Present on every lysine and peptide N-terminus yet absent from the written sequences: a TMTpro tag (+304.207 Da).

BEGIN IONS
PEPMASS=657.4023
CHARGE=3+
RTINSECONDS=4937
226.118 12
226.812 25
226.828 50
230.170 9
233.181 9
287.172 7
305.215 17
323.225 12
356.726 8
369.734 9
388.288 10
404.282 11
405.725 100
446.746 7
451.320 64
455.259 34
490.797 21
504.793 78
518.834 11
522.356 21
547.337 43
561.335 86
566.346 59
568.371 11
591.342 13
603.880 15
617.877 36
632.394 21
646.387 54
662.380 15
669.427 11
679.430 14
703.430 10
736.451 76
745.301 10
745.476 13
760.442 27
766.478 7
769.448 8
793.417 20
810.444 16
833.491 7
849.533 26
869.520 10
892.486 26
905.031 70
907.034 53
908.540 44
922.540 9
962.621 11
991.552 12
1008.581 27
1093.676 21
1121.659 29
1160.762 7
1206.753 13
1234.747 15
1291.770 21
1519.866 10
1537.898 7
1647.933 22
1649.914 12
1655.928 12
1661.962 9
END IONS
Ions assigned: 451.32 = y_1 +K | 566.35 = y_2 +D | 679.43 = y_3 +I | 736.45 = y_4 +G | 849.53 = y_5 +L | 962.62 = y_6 +L | 1160.76 = y_8 +VV | 810.44 = b_4 | 405.73 = b_4^2+ | 455.26 = b_5^2+ +V | 1008.58 = b_6 +V | 504.79 = b_6^2+ | 1121.66 = b_7 +L | 561.34 = b_7^2+ | 1234.75 = b_8 +L | 617.88 = b_8^2+ | 1291.77 = b_9 +G | 646.39 = b_9^2+ | 1519.87 = b_11 +ID | 760.44 = b_11^2+ | 793.42 = b_4-NH3 | 892.49 = b_5-NH3 | 446.75 = b_5-NH3^2+ | 991.55 = b_6-NH3 | 1206.75 = a_8 | 305.22 = tag ion
Leading candidate: SRFDVVLLGIDK 99%
Modified residues: only the fixed ones
Calculated mass: 1969.1857 Da
Precursor mass error: -0.3 ppm
Bonds covered: 8 of 11
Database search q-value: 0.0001
Residues the ladder does not order: S1-D4

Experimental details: Protease: trypsin. The data come from Orbitrap Fusion Lumos.